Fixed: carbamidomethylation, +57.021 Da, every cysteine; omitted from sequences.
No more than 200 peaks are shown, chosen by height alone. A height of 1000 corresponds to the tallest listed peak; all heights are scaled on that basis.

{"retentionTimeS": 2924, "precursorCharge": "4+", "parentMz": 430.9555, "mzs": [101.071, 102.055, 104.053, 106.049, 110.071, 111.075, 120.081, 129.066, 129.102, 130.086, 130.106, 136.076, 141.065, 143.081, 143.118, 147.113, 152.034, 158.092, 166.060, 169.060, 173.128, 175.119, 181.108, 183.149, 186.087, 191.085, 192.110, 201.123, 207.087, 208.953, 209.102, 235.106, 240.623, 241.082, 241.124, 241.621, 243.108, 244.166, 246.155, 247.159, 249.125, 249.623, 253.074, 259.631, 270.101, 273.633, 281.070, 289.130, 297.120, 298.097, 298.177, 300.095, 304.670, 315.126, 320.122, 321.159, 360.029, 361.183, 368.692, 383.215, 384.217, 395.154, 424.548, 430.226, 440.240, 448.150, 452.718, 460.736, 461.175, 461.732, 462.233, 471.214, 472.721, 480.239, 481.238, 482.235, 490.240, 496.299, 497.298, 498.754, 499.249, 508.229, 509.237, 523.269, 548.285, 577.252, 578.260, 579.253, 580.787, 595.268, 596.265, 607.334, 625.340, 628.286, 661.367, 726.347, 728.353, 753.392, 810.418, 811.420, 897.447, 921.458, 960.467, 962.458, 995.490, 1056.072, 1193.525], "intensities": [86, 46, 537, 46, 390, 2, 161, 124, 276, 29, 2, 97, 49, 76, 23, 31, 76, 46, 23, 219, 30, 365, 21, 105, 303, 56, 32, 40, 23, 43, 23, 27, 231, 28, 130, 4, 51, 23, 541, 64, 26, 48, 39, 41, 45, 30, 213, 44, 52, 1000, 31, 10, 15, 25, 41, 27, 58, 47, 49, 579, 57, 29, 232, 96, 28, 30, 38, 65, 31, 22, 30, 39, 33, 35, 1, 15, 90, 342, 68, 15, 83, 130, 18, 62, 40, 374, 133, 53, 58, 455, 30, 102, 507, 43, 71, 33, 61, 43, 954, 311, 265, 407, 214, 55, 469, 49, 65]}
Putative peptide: CHPISMGQGQEIHAR
Estimated confidence: 0.99
Next best: nothing close
Modifications: only the fixed ones | Explained intensity: 67% | Cleavages seen: 12 of 14 | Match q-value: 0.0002 | Protein's organism: Drosophila melanogaster | Observed mass: 1719.793 Da | Order taken from the database: C1-H2, G7-Q8
Fragment matches: b_2 298.10 | y_7 810.42 | y_3 383.22 | y_2 246.16 | immonium M 104.05 | y_5 625.34 | y_9 995.49 | b_5 595.27 | y_8-NH3 921.46 | immonium H 110.07 | b_5-H2O 577.25 | y_1 175.12 | y_4 496.30 | y_7 iso1 811.42 | int GQ 186.09 | b_5-H2O iso1 578.26 | b_4 508.23 | y_5-H2O 607.33 | immonium Q 101.07 | y_4 iso1 497.30 | y_8-H2O^2+ 460.74 | y_2 iso1 247.16 | y_3 iso1 384.22 | int GQE-H2O 297.12 | int GQG 243.11 | y_6-NH3^2+ 368.69 | y_1-NH3 158.09 | immonium E 102.06 | a_2 270.10 | b_5-H2O^2+ 289.13 | y_6 753.39 | int IS 201.12 | a_4 480.24 | y_3^2+ 192.11 | int PIS 298.18 | int IS-CO 173.13 | b_3 395.15 | int GQE 315.13 | int HA 209.10 | int HA-CO 181.11 | b_4 iso1 509.24 | immonium H iso1 111.08

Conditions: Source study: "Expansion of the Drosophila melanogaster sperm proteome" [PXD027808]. The sample material stems from Drosophila melanogaster. Recorded for this sample: strain: w1118; material: sperm from seminal vesicles; time: 7 days old; medium: cornmeal medium. Digestion was done with trypsin. What were the spectra measured on? Q Exactive.